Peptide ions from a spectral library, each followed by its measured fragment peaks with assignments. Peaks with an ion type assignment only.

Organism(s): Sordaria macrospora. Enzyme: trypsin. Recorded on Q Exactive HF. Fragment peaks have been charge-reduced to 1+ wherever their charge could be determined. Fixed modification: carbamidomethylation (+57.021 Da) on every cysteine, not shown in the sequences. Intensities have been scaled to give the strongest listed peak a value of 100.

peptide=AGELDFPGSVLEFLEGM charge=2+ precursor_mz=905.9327
m/z 129.066 intensiteit 10 (b2+)
m/z 150.059 intensiteit 100 (y1+)
m/z 207.080 intensiteit 44 (y2+)
m/z 258.109 intensiteit 44 (b3+)
m/z 300.156 intensiteit 34 (int(GEL))
m/z 318.113 intensiteit 41 (y3-H2O+)
m/z 336.122 intensiteit 23 (y3+)
m/z 341.184 intensiteit 23 (int(PGSV))
m/z 360.155 intensiteit 11 (int(DFP))
m/z 371.190 intensiteit 30 (b4+)
m/z 390.203 intensiteit 50 (int(LEF))
m/z 415.183 intensiteit 10 (int(GELD))
m/z 449.207 intensiteit 16 (y4+)
m/z 468.206 intensiteit 18 (b5-H2O+)
m/z 486.220 intensiteit 37 (b5+)
m/z 583.310 intensiteit 66 (int(PGSVLE))
m/z 605.297 intensiteit 10 (a6+)
m/z 633.286 intensiteit 41 (b6+)
m/z 874.392 intensiteit 11 (b9+)
m/z 955.450 intensiteit 20 (b10-H2O+)
m/z 973.467 intensiteit 38 (b10+)
m/z 1068.522 intensiteit 12 (b11-H2O+)
m/z 1086.539 intensiteit 12 (b11+)
m/z 1178.564 intensiteit 26 (y11+)
m/z 1197.571 intensiteit 14 (b12-H2O+)
m/z 1215.589 intensiteit 47 (b12+)
m/z 1362.649 intensiteit 11 (b13+)
Chance of being right: 99%

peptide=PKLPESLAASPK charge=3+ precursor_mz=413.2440
m/z 86.097 intensiteit 100 (imm(L/I))
m/z 102.056 intensiteit 12 (imm(E))
m/z 129.103 intensiteit 69 (y1-H2O+)
m/z 130.087 intensiteit 14 (y1-NH3+)
m/z 147.113 intensiteit 32 (y1+)
m/z 226.156 intensiteit 25 (b2+)
m/z 244.166 intensiteit 68 (y2+)
m/z 331.198 intensiteit 27 (y3+)
m/z 339.240 intensiteit 12 (b3+)
m/z 402.236 intensiteit 17 (y4+)
m/z 586.352 intensiteit 13 (y6+)
m/z 634.354 intensiteit 8 (b6-H2O+)
m/z 652.363 intensiteit 8 (b6+)
m/z 673.392 intensiteit 10 (y7+)
Chance of being right: 99%